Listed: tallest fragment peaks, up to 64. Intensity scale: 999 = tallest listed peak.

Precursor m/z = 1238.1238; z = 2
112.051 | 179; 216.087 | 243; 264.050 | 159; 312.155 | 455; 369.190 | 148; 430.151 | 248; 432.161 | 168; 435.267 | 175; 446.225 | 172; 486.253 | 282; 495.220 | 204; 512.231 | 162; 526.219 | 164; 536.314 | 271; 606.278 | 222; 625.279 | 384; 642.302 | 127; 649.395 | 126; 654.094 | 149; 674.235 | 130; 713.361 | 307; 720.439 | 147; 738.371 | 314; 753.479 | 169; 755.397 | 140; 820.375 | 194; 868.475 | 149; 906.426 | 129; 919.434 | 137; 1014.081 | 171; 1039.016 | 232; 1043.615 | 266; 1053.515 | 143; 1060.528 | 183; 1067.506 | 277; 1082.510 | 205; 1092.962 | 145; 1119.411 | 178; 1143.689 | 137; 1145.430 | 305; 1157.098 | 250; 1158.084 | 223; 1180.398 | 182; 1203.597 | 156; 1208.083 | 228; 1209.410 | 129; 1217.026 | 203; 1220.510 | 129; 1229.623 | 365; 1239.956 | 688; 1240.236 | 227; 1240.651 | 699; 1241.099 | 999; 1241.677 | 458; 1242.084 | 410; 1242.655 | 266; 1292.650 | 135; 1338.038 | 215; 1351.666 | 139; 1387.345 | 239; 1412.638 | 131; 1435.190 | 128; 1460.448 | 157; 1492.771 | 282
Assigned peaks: 435.267 -> y3 +FIR | 536.314 -> y4 +T | 649.395 -> y5 +L | 720.439 -> y6 +A | 1292.650 -> y11 | 1492.771 -> y13 +SI | 642.302 -> b6 | 755.397 -> b7 +L | 868.475 -> b8 +I | 526.219 -> b5-NH3 | 625.279 -> b6-NH3 | 738.371 -> b7-NH3 | 1053.515 -> b10-NH3 | 1351.666 -> b13-H2O | 1229.623 -> precursor-NH3++
Best match: QDIGEVLIDSIDAQEEALTFIR (good)
Modifications: none | Chemical formula: C108H175N27O39 | Explained intensity: 20% | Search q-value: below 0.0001 | Protein: Ribonuclease E (rne, Q88LM4) | Taxon: Pseudomonas putida | Neutral mass: 2474.233 Da

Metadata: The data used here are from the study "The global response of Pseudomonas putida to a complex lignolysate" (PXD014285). The biological source of the sample is Pseudomonas putida KT2440. Digestion protease: trypsin. MS used: 6550 iFunnel Q-TOF LC/MS.